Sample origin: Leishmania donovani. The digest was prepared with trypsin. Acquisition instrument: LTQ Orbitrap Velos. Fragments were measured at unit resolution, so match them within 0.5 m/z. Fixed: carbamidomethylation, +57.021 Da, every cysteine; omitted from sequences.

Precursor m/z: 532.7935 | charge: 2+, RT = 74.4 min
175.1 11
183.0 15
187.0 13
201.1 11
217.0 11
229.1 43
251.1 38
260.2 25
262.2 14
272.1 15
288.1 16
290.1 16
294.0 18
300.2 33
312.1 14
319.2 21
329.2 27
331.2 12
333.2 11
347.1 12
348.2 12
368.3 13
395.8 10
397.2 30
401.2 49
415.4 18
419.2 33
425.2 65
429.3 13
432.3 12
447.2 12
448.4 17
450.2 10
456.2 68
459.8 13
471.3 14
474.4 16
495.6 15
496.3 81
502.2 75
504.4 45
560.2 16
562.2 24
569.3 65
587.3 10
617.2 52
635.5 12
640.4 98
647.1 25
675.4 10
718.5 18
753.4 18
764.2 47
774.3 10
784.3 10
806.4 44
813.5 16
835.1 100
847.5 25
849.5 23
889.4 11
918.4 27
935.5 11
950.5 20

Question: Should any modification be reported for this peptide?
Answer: Yes, list cyclisation to pyroglutamate on the N-terminus.

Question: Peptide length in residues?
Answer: Peptide length = 10 residues.

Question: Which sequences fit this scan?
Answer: [Gln->pyro-Glu]-QTVLAIHGDK
Estimated probability: 99%

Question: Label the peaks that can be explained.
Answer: y2 at 262.2; b3 at 312.1; y3 at 319.2; a4 at 397.2; b4 at 425.2; y4 at 456.2; b5 at 496.3; y5 at 569.3; y6 at 640.4; a7 at 718.5; y7 at 753.4; b9 at 918.4; y9-H2O at 935.5

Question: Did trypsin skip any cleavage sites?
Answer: No, none.

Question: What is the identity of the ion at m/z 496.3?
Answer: m/z 496.3 is labelled b5, which refers to the first 5 residues (QTVLA), charge 1+.

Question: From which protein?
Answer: RNA helicase (LDBPK_070130, E9B909), residues 407 to 416 (other genes whose proteins hold it: 2).

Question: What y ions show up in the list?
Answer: y2, y3, y4, y5, y6 and y7.